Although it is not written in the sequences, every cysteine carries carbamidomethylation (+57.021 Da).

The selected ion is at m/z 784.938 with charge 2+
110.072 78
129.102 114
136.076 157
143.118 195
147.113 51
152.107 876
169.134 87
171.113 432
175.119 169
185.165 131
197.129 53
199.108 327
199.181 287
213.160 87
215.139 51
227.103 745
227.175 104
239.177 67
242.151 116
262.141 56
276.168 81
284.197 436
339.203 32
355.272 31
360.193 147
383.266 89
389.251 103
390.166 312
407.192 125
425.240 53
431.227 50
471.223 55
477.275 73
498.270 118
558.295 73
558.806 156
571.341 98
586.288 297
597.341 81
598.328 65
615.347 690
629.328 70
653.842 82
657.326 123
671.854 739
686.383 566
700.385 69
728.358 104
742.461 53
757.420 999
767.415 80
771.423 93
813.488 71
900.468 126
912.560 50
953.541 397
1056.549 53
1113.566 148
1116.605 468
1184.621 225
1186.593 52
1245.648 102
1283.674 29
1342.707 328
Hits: {"LLPEYK[Crotonyl]AAPEITR": 0.99}
Molecular formula: C73H117N17O21 | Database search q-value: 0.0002 | Protein: Protein HflK (hflK, P0ABC8) | Residues: 311-323
Matched peaks: y7+ at 757.42, int(PE) at 227.10, y11++ at 671.85, y5+ at 615.35, y6+ at 686.38, y9+ at 1116.61, y8+ at 953.54, y11+ at 1342.71, int(PE-CO) at 199.11, int(PEY) at 390.17, int(PEYK[Crotonyl]) at 586.29, a2+ at 199.18, y1+ at 175.12, imm(Y) at 136.08, y9++ at 558.81, int(YK[Crotonyl]) at 360.19, int(PEYK[Crotonyl]A) at 657.33, b2+ at 227.18, int(PEYK[Crotonyl]AA) at 728.36, y3+ at 389.25, y10+ at 1245.65, y2+ at 276.17, y5-H2O+ at 597.34, y8++ at 477.28, b5-H2O+ at 598.33, int(IT-H2O) at 197.13, int(IT) at 215.14, int(YK[Crotonyl]A) at 431.23, int(K[Crotonyl]AA) at 339.20

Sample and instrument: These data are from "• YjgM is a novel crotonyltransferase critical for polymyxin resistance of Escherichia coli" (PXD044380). Sample origin: Escherichia coli. Recorded for this sample: material: whole-cell protein; genotype: wild type; extract: crotonyl-lysine peptide enrichment. The proteins had been digested by trypsin. Acquired on Q Exactive with HCD.